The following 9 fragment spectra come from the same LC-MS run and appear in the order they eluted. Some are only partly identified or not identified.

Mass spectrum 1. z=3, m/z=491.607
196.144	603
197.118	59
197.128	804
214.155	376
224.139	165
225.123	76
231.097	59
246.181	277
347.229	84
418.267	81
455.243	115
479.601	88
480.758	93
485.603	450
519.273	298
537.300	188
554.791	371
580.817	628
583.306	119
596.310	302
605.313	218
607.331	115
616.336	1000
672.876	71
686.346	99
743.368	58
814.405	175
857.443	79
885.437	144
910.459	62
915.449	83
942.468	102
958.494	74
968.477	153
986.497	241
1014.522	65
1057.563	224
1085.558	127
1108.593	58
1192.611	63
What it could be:
* QIASLREEQATVK - near certain, 99%
Modifications: none
Theoretical neutral mass: 1471.7995 Da
Backbone bonds with an ion: 8 of 12
Ion assignments:
mz,ion
214.155,a2
224.139,b2-H2O
225.123,b2-NH3
246.181,y2
347.229,y3
418.267,y4
455.243,b8-H2O^2
480.758,y8^2
485.603,prec-H2O^3
519.273,b9-H2O^2
537.300,y9^2
554.791,b10-H2O^2
580.817,y10^2
605.313,b11-H2O^2
607.331,y11-H2O^2
616.336,y11^2
672.876,y12^2
910.459,b8-NH3

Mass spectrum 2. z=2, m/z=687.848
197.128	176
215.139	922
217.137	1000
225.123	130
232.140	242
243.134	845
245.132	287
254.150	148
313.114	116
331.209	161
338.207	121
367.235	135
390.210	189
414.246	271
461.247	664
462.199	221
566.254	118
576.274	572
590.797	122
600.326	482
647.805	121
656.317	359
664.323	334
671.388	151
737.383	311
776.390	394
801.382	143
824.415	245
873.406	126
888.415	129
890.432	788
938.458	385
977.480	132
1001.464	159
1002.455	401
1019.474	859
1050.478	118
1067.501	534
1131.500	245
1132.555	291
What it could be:
* ELIENSIDAGASR - near certain, 99%
Modifications: none
Theoretical neutral mass: 1373.6787 Da
Backbone bonds with an ion: 7 of 12
Ion assignments:
mz,ion
215.139,a2
225.123,b2-H2O
243.134,b2
338.207,b3-H2O
390.210,y4
461.247,y5
576.274,y6
776.390,y8
873.406,y9-NH3
890.432,y9
1001.464,y10-H2O
1002.455,y10-NH3
1019.474,y10
1132.555,y11

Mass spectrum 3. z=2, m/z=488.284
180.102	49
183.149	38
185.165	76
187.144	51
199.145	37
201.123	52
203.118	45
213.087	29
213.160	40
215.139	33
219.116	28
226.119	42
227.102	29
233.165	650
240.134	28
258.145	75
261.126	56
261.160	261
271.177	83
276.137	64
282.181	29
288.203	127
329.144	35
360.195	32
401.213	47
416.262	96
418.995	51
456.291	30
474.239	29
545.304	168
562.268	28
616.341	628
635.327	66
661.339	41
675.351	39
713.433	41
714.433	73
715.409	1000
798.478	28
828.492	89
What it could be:
* FLVAEQLR - near certain, 99%
Modifications: none
Theoretical neutral mass: 974.5549 Da
Backbone bonds with an ion: 6 of 7
Ion assignments:
mz,ion
185.165,int(LV-CO)
213.160,int(LV)
233.165,a2
261.160,b2
271.177,y2-NH3
288.203,y2
329.144,int(AEQ)
416.262,y3
545.304,y4
616.341,y5
715.409,y6
828.492,y7

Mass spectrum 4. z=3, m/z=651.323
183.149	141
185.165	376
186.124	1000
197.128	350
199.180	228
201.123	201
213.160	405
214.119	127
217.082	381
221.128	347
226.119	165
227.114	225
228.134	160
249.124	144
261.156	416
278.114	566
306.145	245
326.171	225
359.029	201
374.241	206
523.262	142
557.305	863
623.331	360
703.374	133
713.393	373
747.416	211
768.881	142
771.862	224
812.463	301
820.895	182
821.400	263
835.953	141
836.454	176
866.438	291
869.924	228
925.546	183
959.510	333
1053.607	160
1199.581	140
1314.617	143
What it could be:
* NVPVEVDTGSGKNWLEAH - very likely, 90%
Modifications: none
Theoretical neutral mass: 1950.9436 Da
Backbone bonds with an ion: 6 of 17
Ion assignments:
mz,ion
186.124,a2
214.119,b2
226.119,y4-H2O^2
227.114,y2
326.171,int(PVE)
771.862,y14^2
821.400,y15^2
869.924,y16^2
1199.581,y11
1314.617,y12

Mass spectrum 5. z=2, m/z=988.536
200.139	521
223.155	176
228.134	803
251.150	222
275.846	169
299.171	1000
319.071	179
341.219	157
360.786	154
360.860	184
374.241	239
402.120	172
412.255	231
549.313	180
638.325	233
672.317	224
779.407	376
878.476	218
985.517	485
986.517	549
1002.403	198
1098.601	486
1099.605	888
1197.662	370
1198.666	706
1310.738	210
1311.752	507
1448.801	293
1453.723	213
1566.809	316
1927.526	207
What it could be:
* VGVDASHLVLGQNGILNNR - toss-up, 60%
* something else - toss-up, 40%
Ion assignments:
mz,ion
779.407,b8
878.476,b9
985.517,y9
986.517,y9 13C
1098.601,y10
1197.662,y11
1310.738,y12

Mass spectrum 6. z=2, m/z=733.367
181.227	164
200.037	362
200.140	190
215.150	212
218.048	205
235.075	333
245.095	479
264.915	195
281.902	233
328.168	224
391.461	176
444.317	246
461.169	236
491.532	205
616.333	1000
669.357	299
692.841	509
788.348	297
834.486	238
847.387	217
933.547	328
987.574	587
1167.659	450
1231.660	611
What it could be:
* SM(+15.99)PM(+15.99)TDIVDLALK - very likely, 90%
Modifications: oxidation on M2 and oxidation on M4
Theoretical neutral mass: 1464.7204 Da
Backbone bonds with an ion: 3 of 12
Ion assignments:
mz,ion
235.075,b2
444.317,y4
461.169,int(PM(+15.99)TD)
616.333,y11^2
987.574,y9
1167.659,y11-CH4SO
1231.660,y11

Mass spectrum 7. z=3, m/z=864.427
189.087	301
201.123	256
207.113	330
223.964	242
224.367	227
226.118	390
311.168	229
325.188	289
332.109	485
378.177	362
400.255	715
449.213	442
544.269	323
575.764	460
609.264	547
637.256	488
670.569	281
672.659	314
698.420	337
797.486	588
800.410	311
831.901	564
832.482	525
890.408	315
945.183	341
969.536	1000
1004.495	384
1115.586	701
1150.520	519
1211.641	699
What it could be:
* TDDPAHPGVLM(+15.99)VMNQGDVNLAGPVK - very likely, 90%
Modifications: oxidation on M11
Theoretical neutral mass: 2590.2520 Da
Backbone bonds with an ion: 9 of 24
Ion assignments:
mz,ion
189.087,a2
226.118,int(AGP)
325.188,int(AGPV)
332.109,b3
400.255,y4
575.764,b11^2
609.264,a6
637.256,b6
698.420,y7
797.486,y8
890.408,b9
969.536,y10
1150.520,b11
1211.641,y12

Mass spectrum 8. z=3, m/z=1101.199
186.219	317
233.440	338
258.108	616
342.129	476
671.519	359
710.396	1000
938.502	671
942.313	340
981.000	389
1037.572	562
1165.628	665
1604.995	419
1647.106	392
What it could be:
* QETDIQTAQNASTEYGATNIQVLDGIEHVR - toss-up, 60%
* something else - toss-up, 40%
Ion assignments:
mz,ion
258.108,b2
342.129,b3-NH3
710.396,y6
938.502,y8
1037.572,y9
1165.628,y10

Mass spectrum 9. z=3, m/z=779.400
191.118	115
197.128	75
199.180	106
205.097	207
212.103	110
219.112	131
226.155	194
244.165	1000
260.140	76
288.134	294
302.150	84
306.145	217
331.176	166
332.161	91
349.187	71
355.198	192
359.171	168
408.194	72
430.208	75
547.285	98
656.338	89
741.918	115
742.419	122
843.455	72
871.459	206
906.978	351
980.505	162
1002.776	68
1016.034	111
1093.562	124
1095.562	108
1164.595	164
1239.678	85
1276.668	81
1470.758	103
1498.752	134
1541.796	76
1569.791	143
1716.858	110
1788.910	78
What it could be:
* FGTAFAGSDGRPEPLLAIYEPK - very likely, 90%
Modifications: none
Theoretical neutral mass: 2335.1848 Da
Backbone bonds with an ion: 7 of 21
Ion assignments:
mz,ion
191.118,int(AF-CO)
205.097,b2
219.112,int(AF)
226.155,y2-H2O
244.165,y2
288.134,b3-H2O
306.145,b3
355.198,y3-H2O
359.171,b4-H2O
741.918,y13^2
742.419,y13^2 13C
871.459,y16^2
906.978,y17^2
980.505,y18^2
1016.034,y19^2

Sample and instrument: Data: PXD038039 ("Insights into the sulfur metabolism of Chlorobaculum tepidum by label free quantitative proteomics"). The sample was taken from Chlorobaculum tepidum TLS. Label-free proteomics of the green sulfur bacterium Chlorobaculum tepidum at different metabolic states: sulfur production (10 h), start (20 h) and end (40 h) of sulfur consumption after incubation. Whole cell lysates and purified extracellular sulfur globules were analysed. Conditions of this sample: material: whole cell lysate; time: 40 hours post incubation. The digestion used trypsin. Fragmentation: HCD.